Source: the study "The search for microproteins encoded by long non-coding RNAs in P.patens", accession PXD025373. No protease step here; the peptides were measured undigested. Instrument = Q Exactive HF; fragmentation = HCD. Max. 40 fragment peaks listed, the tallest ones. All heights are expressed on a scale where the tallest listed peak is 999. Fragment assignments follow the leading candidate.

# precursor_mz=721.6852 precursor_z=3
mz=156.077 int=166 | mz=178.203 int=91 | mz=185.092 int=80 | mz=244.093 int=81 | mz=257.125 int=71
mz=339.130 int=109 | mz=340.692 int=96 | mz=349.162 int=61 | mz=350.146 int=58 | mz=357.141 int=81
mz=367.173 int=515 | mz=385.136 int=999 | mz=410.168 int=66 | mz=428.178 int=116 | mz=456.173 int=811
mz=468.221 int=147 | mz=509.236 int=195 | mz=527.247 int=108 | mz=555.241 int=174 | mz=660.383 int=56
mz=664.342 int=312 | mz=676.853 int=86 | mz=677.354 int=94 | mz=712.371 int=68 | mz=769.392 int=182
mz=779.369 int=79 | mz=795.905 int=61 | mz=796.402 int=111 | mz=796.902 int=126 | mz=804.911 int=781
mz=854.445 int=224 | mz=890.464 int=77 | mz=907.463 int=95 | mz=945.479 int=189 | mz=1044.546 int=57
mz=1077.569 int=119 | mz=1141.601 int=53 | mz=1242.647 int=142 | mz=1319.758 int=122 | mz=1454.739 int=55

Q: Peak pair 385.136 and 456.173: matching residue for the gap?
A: The gap equals 71.037 and corresponds to alanine (A), which has a residue mass of 71.037.

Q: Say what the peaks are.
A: 156.077 is y1; 367.173 is y3; 468.221 is y4; 664.342 is y6; 779.369 is y7; 907.463 is y8; 1077.569 is y10; 676.853 is y12++; 712.371 is y13++; 769.392 is y14++; 804.911 is y15++; 854.445 is y16++; 385.136 is b4; 456.173 is b5; 555.241 is b6; 349.162 is y3-H2O; 350.146 is y3-NH3; 795.905 is y15-H2O++; 796.402 is y15-NH3++; 185.092 is a2; 357.141 is a4; 428.178 is a5; 527.247 is a6; 244.093 is int. GDA; 257.125 is int. ANA; 677.354 is y12++ M+1; 796.902 is y15-NH3++ M+1

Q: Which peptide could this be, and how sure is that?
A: (pyro)-QTGDAVANAFQGLKDPVTPNH - 0.99